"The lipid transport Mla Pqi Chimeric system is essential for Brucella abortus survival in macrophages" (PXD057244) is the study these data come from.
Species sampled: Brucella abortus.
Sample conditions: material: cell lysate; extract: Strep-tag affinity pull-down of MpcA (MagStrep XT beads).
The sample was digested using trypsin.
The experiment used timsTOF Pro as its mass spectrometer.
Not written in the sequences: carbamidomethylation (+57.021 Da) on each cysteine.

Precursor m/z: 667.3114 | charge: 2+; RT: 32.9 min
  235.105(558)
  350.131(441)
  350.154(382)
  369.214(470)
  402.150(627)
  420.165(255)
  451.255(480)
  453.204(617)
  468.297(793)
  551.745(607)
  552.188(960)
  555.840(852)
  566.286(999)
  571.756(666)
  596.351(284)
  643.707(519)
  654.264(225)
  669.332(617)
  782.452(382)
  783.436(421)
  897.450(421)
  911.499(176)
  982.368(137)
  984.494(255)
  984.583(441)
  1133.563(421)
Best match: SDFSDWAGHIAK (99%)
Modifications: none | Molecular formula: C60H84N16O19 | Theoretical neutral mass: 1332.6099 Da | Explained intensity: 32% | Cleavages seen: 6 of 11 | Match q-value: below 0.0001 | Source protein: Ribosome maturation factor RimP (rimP, Q57AA3) | Residues: 113-124 | Precursor neutral mass: 1332.608 Da | Stretches of unproven order: S1-D2, A7-G8, H9-K12
Identified fragments:
350.131: b3
468.297: y4
552.188: b5
566.286: y10^2+
596.351: y6
897.450: y8
984.494: y9